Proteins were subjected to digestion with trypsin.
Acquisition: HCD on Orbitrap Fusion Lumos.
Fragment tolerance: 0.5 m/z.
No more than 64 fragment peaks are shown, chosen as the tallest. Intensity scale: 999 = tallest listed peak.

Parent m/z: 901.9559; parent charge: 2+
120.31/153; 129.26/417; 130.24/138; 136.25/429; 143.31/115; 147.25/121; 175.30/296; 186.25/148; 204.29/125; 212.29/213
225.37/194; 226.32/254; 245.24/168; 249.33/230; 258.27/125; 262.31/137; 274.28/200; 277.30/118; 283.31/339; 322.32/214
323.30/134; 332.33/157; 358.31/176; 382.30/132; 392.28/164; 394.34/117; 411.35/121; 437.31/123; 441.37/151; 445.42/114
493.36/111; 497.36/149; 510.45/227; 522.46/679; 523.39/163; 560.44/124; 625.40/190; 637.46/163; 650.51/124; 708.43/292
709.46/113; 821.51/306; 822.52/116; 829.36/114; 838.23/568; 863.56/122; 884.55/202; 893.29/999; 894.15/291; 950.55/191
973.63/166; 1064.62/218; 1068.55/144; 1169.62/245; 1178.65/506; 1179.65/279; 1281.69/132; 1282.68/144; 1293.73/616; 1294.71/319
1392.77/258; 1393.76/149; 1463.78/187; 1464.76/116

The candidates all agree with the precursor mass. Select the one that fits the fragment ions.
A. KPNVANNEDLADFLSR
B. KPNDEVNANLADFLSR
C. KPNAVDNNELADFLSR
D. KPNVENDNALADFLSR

C

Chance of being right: 0.99
Peak assignments: 893.29 -> precursor-H2O(2+) | 522.46 -> y4 | 1293.73 -> y11 | 838.23 -> y15(2+) | 1178.65 -> y10 | 1294.71 -> y11 iso1 | 821.51 -> y7 | 175.30 -> y1 | 708.43 -> y6 | 1179.65 -> y10 iso1 | 1392.77 -> y12 | 226.32 -> b2 | 510.45 -> b5 | 1064.62 -> y9 | 322.32 -> b3-H2O | 950.55 -> y8 | 625.40 -> b6 | 1463.78 -> y13 | 358.31 -> y3-NH3 | 245.24 -> y2-NH3 | 637.46 -> y5 | 523.39 -> y4 iso1 | 120.31 -> imm. F | 1393.76 -> y12 iso1 | 262.31 -> y2 | 1281.69 -> b12 | 411.35 -> b4 | 394.34 -> b4-NH3 | 1464.76 -> y13 iso1 | 822.52 -> y7 iso1 | 709.46 -> y6 iso1 | 493.36 -> b5-NH3